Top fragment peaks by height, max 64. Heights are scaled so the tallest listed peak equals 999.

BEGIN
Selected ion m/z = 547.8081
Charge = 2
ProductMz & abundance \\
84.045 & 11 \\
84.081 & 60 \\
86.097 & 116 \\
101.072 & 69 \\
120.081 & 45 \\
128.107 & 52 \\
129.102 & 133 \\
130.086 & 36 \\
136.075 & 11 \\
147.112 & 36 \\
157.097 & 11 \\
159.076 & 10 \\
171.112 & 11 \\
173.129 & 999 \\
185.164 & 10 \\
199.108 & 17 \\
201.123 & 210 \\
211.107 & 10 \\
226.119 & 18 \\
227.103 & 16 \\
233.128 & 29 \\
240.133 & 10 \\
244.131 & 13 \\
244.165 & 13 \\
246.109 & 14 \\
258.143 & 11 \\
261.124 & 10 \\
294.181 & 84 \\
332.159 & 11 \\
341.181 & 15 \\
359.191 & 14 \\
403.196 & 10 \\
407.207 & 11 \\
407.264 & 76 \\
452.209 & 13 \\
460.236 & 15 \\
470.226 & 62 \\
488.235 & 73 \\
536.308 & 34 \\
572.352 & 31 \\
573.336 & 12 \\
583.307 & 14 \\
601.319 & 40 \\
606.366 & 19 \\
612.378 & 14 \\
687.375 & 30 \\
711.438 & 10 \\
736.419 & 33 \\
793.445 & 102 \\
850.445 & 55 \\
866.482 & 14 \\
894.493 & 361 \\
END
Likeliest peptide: TVTGSLEIFK - high
Modifications: none
Theoretical neutral mass: 1093.6019 Da
Share of listed intensity explained: 77%
Bonds covered: 7 of 9
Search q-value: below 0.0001
Species: Verticillium dahliae
Measured neutral mass: 1093.602 Da
Order not shown by the fragments: T1-V2, S5-L6
Assignments:
ion	m/z
a2	173.129
y8	894.493
b2	201.123
y1-18	129.102
L/I immonium	86.097
y7	793.445
y2	294.181
y3	407.264
K-17 immonium	84.081
F immonium	120.081
y1	147.112
y1-17	130.086
y4	536.308
y6	736.419
b4-18	341.181
internal TGS	246.109
b4	359.191
internal VTG	258.143
E-18 immonium	84.045
internal VTG-18	240.133
internal TG	159.076

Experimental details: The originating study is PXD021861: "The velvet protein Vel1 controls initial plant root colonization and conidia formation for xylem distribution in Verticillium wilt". Sample: Verticillium dahliae JR2. Recorded for this sample: strain: JR2; material: mycelium; medium: potato dextrose medium; time: 72 h growth; extract: GFP-Trap affinity pull-down. The protease used was trypsin. Note that the instrument was Q Exactive HF. The software merged each recognised isotope cluster into one peak at charge 1.